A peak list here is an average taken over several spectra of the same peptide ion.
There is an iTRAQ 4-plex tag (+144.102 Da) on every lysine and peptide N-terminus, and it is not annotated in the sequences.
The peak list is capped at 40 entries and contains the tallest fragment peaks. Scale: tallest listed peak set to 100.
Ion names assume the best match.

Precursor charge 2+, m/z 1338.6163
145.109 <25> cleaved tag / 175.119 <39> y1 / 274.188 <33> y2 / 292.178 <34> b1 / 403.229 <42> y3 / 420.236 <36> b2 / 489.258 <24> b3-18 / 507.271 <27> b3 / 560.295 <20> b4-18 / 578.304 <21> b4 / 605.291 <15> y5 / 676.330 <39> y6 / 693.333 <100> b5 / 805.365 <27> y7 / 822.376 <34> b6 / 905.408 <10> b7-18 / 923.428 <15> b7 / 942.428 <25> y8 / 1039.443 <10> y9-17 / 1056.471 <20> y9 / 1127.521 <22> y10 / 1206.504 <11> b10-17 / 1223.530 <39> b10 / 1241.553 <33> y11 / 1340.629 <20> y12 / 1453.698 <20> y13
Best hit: FQSADETGQDLVNANHEASDEVR
Match probability: 99%
Other contenders: none found
Modifications: only the fixed ones; Elemental formula: C107[13C]3H170N33[15N]O44; Bond coverage: 19 of 22; Residues whose order the peaks leave open: G8-D10, S19-D20

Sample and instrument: Organism(s): Plasmodium falciparum. Frag. method: HCD.